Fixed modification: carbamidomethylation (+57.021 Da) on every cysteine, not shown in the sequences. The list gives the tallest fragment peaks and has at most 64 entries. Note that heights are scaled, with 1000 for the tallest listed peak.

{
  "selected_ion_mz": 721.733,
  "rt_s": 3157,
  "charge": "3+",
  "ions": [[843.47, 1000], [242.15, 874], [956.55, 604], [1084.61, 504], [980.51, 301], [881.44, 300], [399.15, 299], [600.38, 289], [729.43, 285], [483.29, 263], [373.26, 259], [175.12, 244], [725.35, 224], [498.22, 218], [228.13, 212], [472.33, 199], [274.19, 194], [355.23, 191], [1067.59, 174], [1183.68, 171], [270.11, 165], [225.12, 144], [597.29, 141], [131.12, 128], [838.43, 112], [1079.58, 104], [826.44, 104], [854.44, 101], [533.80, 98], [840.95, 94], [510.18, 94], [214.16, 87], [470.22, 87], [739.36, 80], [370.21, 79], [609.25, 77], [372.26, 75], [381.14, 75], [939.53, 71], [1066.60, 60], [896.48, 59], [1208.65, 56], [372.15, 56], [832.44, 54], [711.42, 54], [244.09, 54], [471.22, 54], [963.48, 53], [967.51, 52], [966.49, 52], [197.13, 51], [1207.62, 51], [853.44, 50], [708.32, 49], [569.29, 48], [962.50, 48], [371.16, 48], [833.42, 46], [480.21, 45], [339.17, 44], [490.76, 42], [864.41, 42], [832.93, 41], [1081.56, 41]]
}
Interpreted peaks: 175.12 is y1, 274.19 is y2, 373.26 is y3, 472.33 is y4, 600.38 is y5, 729.43 is y6, 843.47 is y7, 956.55 is y8, 1084.61 is y9, 1183.68 is y10, 840.95 is y15 2+, 242.15 is b2, 355.23 is b3, 483.29 is b4, 881.44 is b8, 980.51 is b9, 1079.58 is b10, 1207.62 is b11, 711.42 is y6-H2O, 826.44 is y7-NH3, 939.53 is y8-NH3, 1066.60 is y9-H2O, 1067.59 is y9-NH3, 533.80 is y9-H2O 2+, 832.44 is y15-NH3 2+, 225.12 is b2-NH3, 864.41 is b8-NH3, 962.50 is b9-H2O, 963.48 is b9-NH3, 214.16 is a2, 853.44 is a8, 228.13 is int. VQ, 244.09 is int. NE, 270.11 is int. PGD, 370.21 is int. QIQ, 372.15 is int. NEQ, 399.15 is int. PGDE, 471.22 is int. NEQV, 498.22 is int. PGDEV, 597.29 is int. PGDEVV
Proposed peptides:
- LQIQPGDEVVQINEQVVVR | 0.99
PTMs: none; Monoisotopic mass: 2162.1695 Da; Share of listed intensity explained: 83%; Cleavages seen: 14 of 18; From protein: Connector enhancer of kinase suppressor of ras 1 (CNKSR1, Q969H4); Location: 235-253; Precursor neutral mass: 2162.177 Da; Stretches of unproven order: L1-Q2, P5-E8

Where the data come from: The sample comes from Homo sapiens. Proteins were cut into peptides with trypsin. Spectra were acquired by HCD fragmentation.